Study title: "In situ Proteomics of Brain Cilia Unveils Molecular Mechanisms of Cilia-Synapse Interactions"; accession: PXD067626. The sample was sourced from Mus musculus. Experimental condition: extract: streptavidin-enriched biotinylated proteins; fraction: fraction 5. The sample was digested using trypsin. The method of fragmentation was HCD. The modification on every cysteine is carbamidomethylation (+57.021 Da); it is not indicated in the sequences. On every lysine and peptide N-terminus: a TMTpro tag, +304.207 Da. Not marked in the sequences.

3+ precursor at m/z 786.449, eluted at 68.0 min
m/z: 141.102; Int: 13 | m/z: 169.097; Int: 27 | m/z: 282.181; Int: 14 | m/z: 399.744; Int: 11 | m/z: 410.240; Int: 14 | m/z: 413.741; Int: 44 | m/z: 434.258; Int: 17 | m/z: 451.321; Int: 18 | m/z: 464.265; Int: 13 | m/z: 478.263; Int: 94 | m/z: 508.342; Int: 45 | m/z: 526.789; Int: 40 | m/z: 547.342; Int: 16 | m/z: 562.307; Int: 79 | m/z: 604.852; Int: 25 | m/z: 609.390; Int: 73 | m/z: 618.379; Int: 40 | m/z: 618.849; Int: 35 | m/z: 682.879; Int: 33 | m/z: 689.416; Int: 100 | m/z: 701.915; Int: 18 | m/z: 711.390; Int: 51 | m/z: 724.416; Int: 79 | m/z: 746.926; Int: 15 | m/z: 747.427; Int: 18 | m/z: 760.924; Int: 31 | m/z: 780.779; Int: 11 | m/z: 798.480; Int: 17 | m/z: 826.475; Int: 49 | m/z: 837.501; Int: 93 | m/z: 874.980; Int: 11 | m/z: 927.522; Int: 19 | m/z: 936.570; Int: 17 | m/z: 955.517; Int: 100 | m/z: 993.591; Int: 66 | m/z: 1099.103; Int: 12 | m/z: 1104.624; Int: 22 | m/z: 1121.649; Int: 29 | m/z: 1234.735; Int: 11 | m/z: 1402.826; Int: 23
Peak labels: 451.321 (y1) | 508.342 (y2) | 609.390 (y3) | 724.416 (y4) | 837.501 (y5) | 936.570 (y6) | 993.591 (y7) | 1121.649 (y8) | 1234.735 (y9) | 1402.826 (y11) | 701.915 (y11++) | 434.258 (b1) | 547.342 (b2) | 618.379 (b3) | 689.416 (b4) | 826.475 (b5) | 413.741 (b5++) | 955.517 (b6) | 478.263 (b6++) | 526.789 (b7++) | 562.307 (b8++) | 618.849 (b9++) | 682.879 (b10++) | 711.390 (b11++) | 760.924 (b12++) | 874.980 (b14++) | 1104.624 (y8-NH3) | 798.480 (a5) | 927.522 (a6) | 780.779 (p-NH3+++) | 141.102 (int PA-CO) | 169.097 (int PA) | 282.181 (int PAI) | 410.240 (int PAIQ)
Sequence: ELAAHEPAIQGVLDTGK [99%]
Molecular formula: C92[13C]14H175N23[15N]4O32 | Matched intensity: 93% | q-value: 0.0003 | Protein match: Spectrin alpha chain, non-erythrocytic 1 (Sptan1, P16546) | Organism: Mus musculus | Neutral mass: 2356.325 Da | Order taken from the database: none